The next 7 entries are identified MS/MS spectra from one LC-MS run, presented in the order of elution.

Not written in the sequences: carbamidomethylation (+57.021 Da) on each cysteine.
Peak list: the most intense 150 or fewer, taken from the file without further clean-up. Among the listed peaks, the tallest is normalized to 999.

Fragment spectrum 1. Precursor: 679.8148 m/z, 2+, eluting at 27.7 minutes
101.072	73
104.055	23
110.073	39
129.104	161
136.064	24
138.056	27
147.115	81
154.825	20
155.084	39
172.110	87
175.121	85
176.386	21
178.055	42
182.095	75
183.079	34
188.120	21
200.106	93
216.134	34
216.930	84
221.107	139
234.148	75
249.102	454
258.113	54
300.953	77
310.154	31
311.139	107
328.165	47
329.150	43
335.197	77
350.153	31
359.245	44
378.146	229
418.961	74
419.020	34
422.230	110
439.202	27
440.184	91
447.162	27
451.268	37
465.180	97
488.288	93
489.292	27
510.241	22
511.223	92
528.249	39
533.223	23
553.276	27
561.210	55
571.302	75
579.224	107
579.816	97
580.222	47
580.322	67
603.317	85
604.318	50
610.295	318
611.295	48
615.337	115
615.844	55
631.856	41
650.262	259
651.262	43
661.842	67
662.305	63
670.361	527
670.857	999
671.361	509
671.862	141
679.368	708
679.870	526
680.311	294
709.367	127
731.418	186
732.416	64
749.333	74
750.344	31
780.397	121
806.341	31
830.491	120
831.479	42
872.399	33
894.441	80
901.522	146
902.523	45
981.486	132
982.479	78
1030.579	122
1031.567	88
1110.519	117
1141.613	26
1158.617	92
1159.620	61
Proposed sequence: (pyro)-QHESNAVGMSTSK
Confidence: almost certain
Formula: C54H87N17O22S
Calculated mass: 1357.5932 Da
Assigned peaks:
  249.102 b2
  610.295 y6
  650.262 b6
  378.146 b3
  129.104 y1-H2O
  221.107 a2
  981.486 y10
  709.367 y7
  780.397 y8
  1110.519 y11
  422.230 y4
  579.224 b5
  465.180 b4
  147.115 y1
  894.441 y9
  335.197 y3
  234.148 y2
  749.333 b7
  101.072 imm Q
  561.210 b5-H2O
  611.295 y6 M+1
  580.222 b5 M+1
  651.262 b6 M+1
  110.073 imm H
  216.134 y2-H2O
  350.153 a3
  553.276 y5
  104.055 imm M
Probably co-isolated: QAQEAVKDEAIR/2 at m/z 679.37, with y1 175.121, b2 200.106, b3 328.165, y3 359.245, y4 488.288, b5 528.249, y5 603.317, y6 731.418, y7 830.491, y8 901.522

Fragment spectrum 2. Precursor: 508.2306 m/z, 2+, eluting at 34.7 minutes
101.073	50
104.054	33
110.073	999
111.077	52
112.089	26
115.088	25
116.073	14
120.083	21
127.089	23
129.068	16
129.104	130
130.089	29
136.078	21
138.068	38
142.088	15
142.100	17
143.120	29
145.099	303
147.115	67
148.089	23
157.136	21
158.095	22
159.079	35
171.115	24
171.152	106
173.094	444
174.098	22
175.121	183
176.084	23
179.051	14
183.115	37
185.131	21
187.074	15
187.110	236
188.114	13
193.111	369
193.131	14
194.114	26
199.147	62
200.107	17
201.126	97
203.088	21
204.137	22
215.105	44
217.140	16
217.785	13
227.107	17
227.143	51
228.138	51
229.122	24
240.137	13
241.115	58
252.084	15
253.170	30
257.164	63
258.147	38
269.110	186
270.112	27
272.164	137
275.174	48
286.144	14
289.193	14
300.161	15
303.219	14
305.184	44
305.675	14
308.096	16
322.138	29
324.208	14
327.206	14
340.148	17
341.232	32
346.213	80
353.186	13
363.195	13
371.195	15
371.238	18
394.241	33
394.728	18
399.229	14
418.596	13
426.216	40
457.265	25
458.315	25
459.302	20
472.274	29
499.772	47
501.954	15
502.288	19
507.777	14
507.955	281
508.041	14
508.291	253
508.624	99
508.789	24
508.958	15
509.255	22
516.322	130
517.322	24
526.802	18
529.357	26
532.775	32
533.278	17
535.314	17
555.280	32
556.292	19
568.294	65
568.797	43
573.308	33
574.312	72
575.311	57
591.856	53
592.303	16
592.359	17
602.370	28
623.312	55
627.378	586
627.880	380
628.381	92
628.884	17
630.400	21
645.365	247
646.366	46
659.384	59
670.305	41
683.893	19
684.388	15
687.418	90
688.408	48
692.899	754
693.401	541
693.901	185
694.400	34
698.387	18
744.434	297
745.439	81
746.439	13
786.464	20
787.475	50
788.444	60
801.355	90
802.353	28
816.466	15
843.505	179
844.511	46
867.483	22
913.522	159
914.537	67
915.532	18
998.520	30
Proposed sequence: DVMDSYTGK
Confidence: highly likely
Formula: C42H66N10O17S
Calculated mass: 1014.4328 Da
Assigned peaks:
  187.110 a2
  129.104 y1-H2O
  801.355 y7
  147.115 y1
  305.184 y3
  215.105 b2
  670.305 y6
  104.054 imm M
  555.280 y5
  130.089 y1-NH3
  802.353 y7 M+1
  204.137 y2
  136.078 imm Y
  188.114 a2 M+1
Probably co-isolated: TAVVEGLAQK/2 at m/z 508.30, with b2 173.094, b3 272.164, y2 275.174, y3 346.213, y5 516.322, y6 645.365, y7 744.434, y8 843.505, y9 914.537

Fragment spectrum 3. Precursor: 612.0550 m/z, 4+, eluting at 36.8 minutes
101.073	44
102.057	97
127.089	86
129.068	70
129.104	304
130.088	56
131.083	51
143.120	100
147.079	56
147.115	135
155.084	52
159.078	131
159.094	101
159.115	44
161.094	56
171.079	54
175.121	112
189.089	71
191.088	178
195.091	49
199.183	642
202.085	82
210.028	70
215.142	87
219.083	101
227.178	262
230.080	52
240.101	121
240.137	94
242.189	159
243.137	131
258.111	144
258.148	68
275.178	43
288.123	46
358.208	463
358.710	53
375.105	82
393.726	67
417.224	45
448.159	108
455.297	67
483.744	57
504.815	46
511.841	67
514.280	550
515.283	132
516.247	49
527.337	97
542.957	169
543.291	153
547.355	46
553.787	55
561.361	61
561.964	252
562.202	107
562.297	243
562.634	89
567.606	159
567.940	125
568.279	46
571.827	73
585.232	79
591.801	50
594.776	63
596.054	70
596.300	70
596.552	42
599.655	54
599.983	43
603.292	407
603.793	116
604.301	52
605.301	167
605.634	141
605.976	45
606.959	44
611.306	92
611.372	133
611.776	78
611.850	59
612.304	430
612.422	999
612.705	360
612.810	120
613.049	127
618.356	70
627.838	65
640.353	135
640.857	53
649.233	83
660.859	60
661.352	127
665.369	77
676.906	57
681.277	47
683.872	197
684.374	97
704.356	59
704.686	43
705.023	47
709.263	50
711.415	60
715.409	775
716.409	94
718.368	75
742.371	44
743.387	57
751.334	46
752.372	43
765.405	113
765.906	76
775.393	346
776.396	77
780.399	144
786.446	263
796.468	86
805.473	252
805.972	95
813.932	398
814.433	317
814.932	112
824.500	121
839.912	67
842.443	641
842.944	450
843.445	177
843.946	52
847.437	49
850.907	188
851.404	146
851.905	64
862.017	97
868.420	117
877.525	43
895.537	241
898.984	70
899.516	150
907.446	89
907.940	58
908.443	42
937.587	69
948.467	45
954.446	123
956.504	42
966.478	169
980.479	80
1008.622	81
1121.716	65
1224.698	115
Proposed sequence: M(ox)ANDSNIGPYSHLRPNSTIGER
Confidence: highly likely
Formula: C101H161N33O36S
Calculated mass: 2444.1503 Da
Assigned peaks:
  842.443 y15^2+
  842.944 y15^2+ M+1
  813.932 y14^2+
  814.433 y14^2+ M+1
  561.964 y15^3+
  562.297 y15^3+ M+1
  683.872 y12^2+
  191.088 a2
  843.445 y15^2+ M+2
  542.957 y14^3+
  543.291 y14^3+ M+1
  640.353 y11^2+
  765.405 y13^2+
  175.121 y1
  814.932 y14^2+ M+2
  448.159 b4
  219.083 b2
  102.057 imm E
  684.374 y12^2+ M+1
  562.634 y15^3+ M+2
  649.233 b6
  585.232 b6-CH4SO
  765.906 y13^2+ M+1
  571.827 y10^2+
  596.300 p-CH4SO^4+ M+1
  898.984 y16^2+
  596.054 p-CH4SO^4+
  599.655 y16^3+
  640.857 y11^2+ M+1
  843.946 y15^2+ M+3
  155.084 b2-CH4SO
  596.552 p-CH4SO^4+ M+2
Probably co-isolated: IIEKKPEVLAPAGTLEK/3 at m/z 612.71, with y1 147.115, b2 227.178, y6 618.356, y7 715.409, y8 786.446, b8 937.587, y12 1224.698

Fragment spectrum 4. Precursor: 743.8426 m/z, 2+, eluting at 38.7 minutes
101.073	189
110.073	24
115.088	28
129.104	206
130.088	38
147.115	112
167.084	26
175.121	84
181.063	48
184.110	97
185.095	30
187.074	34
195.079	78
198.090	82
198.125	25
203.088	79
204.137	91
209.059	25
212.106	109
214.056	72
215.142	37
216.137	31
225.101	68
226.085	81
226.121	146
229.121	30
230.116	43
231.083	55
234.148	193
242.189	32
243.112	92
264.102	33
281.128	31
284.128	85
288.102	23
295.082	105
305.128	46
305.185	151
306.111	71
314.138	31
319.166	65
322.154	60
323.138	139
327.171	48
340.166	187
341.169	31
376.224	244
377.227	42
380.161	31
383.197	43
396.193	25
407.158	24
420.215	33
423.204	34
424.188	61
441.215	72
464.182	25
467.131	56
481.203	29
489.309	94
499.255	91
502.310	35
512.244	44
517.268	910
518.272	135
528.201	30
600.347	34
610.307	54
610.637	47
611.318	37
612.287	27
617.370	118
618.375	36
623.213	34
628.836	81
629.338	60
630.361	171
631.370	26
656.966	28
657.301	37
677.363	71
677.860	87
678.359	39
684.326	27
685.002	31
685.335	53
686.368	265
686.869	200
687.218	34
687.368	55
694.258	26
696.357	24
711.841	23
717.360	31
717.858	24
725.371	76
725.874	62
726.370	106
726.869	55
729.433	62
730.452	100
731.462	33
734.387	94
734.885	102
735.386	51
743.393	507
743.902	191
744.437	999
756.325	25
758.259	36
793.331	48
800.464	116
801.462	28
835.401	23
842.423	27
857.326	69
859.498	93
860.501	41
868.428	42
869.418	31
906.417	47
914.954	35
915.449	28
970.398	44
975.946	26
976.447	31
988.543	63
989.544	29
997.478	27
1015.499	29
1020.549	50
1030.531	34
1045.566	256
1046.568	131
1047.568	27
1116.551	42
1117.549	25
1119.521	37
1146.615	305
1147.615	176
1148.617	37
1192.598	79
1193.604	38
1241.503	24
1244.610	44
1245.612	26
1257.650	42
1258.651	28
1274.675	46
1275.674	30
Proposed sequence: M(ox)M(ox)GDGYAVIPTDGK
Confidence: almost certain
Formula: C62H99N15O23S2
Calculated mass: 1485.6480 Da
Assigned peaks:
  517.268 y5
  129.104 y1-H2O
  518.272 y5 M+1
  800.464 y8
  147.115 y1
  295.082 b2
  204.137 y2
  499.255 y5-H2O
  1192.598 y12
  857.326 b8
  319.166 y3
  467.131 b4
  231.083 b2-CH4SO
  1020.549 y10
  793.331 b8-CH4SO
  906.417 b9-CH4SO
  130.088 y1-NH3
  1193.604 y12 M+1
  758.259 b7
  687.218 b6
  420.215 y4
  314.138 internal-PTD
  801.462 y8 M+1
  694.258 b7-CH4SO
  407.158 internal-DGYA
  288.102 b3-CH4SO
  711.841 p-CH4SO^2+

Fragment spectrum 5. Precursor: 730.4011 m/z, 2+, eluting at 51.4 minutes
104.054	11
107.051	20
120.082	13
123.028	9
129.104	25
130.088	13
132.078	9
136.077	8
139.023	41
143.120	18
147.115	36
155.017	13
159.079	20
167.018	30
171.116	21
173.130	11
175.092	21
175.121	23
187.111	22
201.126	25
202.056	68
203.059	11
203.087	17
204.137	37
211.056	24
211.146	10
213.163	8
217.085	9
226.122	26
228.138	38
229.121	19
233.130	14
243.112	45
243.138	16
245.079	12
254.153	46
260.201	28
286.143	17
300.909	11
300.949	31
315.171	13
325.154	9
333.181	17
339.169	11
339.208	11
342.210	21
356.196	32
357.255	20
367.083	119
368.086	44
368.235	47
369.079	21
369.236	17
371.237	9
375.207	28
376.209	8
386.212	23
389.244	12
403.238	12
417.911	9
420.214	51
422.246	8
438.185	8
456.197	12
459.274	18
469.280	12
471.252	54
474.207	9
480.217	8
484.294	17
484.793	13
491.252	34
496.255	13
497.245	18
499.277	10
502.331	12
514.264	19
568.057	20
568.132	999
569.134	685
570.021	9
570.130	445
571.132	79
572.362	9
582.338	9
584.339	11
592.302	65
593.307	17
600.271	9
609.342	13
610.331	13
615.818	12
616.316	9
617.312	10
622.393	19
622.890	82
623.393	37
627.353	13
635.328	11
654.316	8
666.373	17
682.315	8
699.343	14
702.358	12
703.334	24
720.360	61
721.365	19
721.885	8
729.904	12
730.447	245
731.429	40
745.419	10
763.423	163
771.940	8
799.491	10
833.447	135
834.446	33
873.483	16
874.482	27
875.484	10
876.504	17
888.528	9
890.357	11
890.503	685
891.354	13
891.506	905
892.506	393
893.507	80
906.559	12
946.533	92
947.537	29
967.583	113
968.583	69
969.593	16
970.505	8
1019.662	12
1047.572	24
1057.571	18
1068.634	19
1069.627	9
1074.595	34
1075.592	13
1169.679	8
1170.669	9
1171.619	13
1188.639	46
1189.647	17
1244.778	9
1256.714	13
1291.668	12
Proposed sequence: ASINQLLQTASEGK
Confidence: almost certain
Formula: C61H106N18O23
Calculated mass: 1458.7678 Da
Assigned peaks:
  833.447 y8
  946.533 y9
  592.302 y6
  720.360 y7
  420.214 y4
  1188.639 y11
  254.153 b3-H2O
  204.137 y2
  147.115 y1
  491.252 y5
  1074.595 y10
  834.446 y8 M+1
  947.537 y9 M+1
  129.104 y1-H2O
  703.334 y7-NH3
  386.212 b4
  187.111 y2-NH3
  159.079 b2
  514.264 b5
  721.365 y7 M+1
  497.245 b5-NH3
  1057.571 y10-NH3
  593.307 y6 M+1
  333.181 y3
  1189.647 y11 M+1
  627.353 b6
  496.255 b5-H2O
  1075.592 y10 M+1
  315.171 y3-H2O
  609.342 b6-H2O
  610.331 b6-NH3
  1171.619 y11-NH3
  130.088 y1-NH3
  702.358 y7-H2O
  721.885 p-NH3^2+
Probably co-isolated: VADEGNLPPFFQK/2 at m/z 731.38, with b2 171.116, b3 286.143, y3 422.246, y5 666.373, b7 699.343, y6 763.423, y7 876.504, y9 1047.572

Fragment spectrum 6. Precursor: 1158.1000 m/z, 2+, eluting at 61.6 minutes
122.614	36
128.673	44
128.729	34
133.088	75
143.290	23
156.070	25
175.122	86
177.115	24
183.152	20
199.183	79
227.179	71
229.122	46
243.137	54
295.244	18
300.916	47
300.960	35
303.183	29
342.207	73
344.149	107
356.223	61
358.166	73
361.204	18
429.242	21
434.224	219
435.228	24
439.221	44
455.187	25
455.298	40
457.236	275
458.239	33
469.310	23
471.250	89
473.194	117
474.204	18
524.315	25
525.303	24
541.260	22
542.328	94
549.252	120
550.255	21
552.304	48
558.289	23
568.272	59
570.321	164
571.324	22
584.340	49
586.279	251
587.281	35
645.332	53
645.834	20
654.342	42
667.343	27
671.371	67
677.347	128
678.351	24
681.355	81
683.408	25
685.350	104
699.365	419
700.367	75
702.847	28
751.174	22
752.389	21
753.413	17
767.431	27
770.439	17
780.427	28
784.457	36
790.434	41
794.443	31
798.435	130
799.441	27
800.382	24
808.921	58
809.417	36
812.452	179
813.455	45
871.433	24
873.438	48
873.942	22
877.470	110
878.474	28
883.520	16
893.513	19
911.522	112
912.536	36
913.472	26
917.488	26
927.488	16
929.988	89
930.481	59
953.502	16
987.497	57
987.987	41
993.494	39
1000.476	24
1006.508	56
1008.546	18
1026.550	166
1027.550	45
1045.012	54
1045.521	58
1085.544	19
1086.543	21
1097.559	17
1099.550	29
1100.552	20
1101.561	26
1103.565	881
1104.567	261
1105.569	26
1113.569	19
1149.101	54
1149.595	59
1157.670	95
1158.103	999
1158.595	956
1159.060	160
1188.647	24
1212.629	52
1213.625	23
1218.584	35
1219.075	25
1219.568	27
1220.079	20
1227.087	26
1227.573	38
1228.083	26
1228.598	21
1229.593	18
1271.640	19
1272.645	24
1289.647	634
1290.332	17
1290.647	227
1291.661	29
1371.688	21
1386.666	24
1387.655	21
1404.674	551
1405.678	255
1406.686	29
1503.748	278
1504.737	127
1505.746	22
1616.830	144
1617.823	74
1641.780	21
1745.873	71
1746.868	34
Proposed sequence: LLDDLELVDWPESIKDMQR
Confidence: almost certain
Formula: C102H163N25O34S
Calculated mass: 2314.1515 Da
Assigned peaks:
  1158.103 p^2+
  1158.595 p^2+ M+1
  1103.565 y9
  1289.647 y10
  1404.674 y11
  699.365 b6
  1503.748 y12
  457.236 b4
  1104.567 y9 M+1
  1405.678 y11 M+1
  1290.647 y10 M+1
  434.224 y3
  812.452 b7
  1026.550 b9
  570.321 b5
  1616.830 y13
  677.347 y5
  549.252 y4
  473.194 internal-DDLE
  911.522 b8
  877.470 y7
  344.149 internal-LDD
  542.328 a5
  471.250 internal-DLEL
  929.988 y15^2+
  175.122 y1
  681.355 b6-H2O
  199.183 a2
  700.367 b6 M+1
  1617.823 y13 M+1
  358.166 internal-DLE
  342.207 b3
  227.179 b2
  1745.873 y14
  671.371 a6
  356.223 internal-LEL
  930.481 y15^2+ M+1
  1149.595 p-H2O^2+ M+1
  808.921 y13^2+
  1045.521 y17^2+ M+1
  987.497 y16^2+
  1006.508 y8
  1045.012 y17^2+
  1149.101 p-H2O^2+
  243.137 internal-LE
  645.332 y10^2+
  1212.629 b10
  552.304 b5-H2O
  873.438 y14^2+
  229.122 internal-LD
  813.455 b7 M+1
  1027.550 b9 M+1
  439.221 b4-H2O
  790.434 y6
  809.417 y13^2+ M+1
  784.457 a7
  1746.868 y14 M+1
  458.239 b4 M+1
  794.443 b7-H2O
  1406.686 y11 M+2
  1291.661 y10 M+2
  303.183 y2
  878.474 y7 M+1
  702.847 y11^2+
  1101.561 y18^2+
  1105.569 y9 M+2
  1386.666 y11-H2O
  435.228 y3 M+1
  1272.645 y10-H2O M+1
  678.351 y5 M+1
  1213.625 b10 M+1
  571.324 b5 M+1
  873.942 y14^2+ M+1
  550.255 y4 M+1
  429.242 a4
  1086.543 y9-NH3
  645.834 y10^2+ M+1
  893.513 b8-H2O
  1271.640 y10-H2O
  1008.546 b9-H2O
  883.520 a8

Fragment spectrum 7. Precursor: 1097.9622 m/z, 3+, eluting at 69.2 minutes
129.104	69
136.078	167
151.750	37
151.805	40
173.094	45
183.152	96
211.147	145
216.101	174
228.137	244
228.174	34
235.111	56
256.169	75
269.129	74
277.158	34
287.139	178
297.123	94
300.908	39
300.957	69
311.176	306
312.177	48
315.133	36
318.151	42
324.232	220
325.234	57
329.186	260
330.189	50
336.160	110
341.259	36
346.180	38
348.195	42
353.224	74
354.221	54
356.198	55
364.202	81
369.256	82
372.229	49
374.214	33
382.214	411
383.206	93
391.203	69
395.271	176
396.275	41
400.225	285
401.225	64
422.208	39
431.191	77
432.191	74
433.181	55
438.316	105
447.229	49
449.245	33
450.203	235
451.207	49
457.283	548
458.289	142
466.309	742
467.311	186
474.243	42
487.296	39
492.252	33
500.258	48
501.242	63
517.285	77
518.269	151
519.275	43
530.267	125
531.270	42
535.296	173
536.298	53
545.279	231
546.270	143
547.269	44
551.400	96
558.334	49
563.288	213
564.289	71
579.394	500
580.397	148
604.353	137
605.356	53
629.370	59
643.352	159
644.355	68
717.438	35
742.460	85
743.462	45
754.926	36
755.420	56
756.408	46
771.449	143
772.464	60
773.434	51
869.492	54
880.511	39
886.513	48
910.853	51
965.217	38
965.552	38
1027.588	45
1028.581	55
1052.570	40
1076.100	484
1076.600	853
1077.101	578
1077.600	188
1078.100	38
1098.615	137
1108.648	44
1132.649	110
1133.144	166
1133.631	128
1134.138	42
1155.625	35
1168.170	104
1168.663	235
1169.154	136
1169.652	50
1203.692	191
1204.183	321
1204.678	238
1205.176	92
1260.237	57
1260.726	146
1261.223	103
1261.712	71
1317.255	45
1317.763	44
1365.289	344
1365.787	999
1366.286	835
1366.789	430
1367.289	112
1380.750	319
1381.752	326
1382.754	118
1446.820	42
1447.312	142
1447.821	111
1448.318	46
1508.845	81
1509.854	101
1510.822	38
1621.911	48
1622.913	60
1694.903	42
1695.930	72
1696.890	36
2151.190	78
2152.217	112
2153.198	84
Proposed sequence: LNTAYPLLAAIPGFEVIKPQGAFYLFPNVK
Confidence: highly likely
Formula: C161H243N35O39
Calculated mass: 3290.8107 Da
Assigned peaks:
  1365.787 y25^2+ M+1
  1076.600 y19^2+ M+1
  1366.286 y25^2+ M+2
  466.309 internal-PLLAA
  1077.101 y19^2+ M+2
  457.283 y4
  579.394 internal-PLLAAI
  1076.100 y19^2+
  1366.789 y25^2+ M+3
  382.214 b4-H2O
  1365.289 y25^2+
  1381.752 y12 M+1
  1204.183 y22^2+ M+1
  1380.750 y12
  311.176 b3-H2O
  400.225 b4
  329.186 b3
  228.137 b2
  1204.678 y22^2+ M+2
  1168.663 y21^2+ M+1
  450.203 internal-NTAY
  545.279 b5-H2O
  324.232 internal-PLL
  563.288 b5
  1203.692 y22^2+
  1077.600 y19^2+ M+3
  467.311 internal-PLLAA M+1
  287.139 internal-NTA
  395.271 internal-PLLA
  535.296 a5
  136.078 imm Y
  1133.144 b22^2+
  643.352 internal-PGFEVI
  580.397 internal-PLLAAI M+1
  458.289 y4 M+1
  604.353 y5
  1169.154 y21^2+ M+2
  530.267 internal-PGFEV
  1382.754 y12 M+2
  1132.649 y20^2+
  336.160 internal-TAY
  438.316 internal-VIKP
  1168.170 y21^2+
  1509.854 y13 M+1
  1205.176 y22^2+ M+3
  369.256 internal-LLAA
  1508.845 y13
  2151.190 y19
  256.169 internal-LAA
  269.129 internal-NTA-H2O
  353.224 internal-AAIP
  564.289 b5 M+1
  129.104 y1-H2O
  644.355 internal-PGFEVI M+1
  401.225 b4 M+1
  325.234 internal-PLL M+1
  755.420 b7-H2O
  1028.581 b10
  869.492 b8-NH3
  354.221 internal-KPQ
  605.356 y5 M+1
  536.298 a5 M+1
  773.434 b7
  1169.652 y21^2+ M+3
  330.189 b3 M+1
  372.229 a4
  451.207 internal-NTAY M+1
  886.513 b8
  312.177 b3-H2O M+1
  756.408 b7-NH3
  318.151 internal-TAY-H2O
  1446.820 y26^2+
  531.270 internal-PGFEV M+1
  396.275 internal-PLLA M+1
  487.296 internal-YPLL
  880.511 y7
  341.259 internal-VIK
  754.926 y13^2+
  1155.625 y10
  717.438 y6
  228.174 y2-H2O
  374.214 internal-YPL

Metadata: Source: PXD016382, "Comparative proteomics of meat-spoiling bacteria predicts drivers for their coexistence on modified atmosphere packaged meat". Enzyme: trypsin. Spectra were acquired by HCD fragmentation; the instrument was Q Exactive HF-X.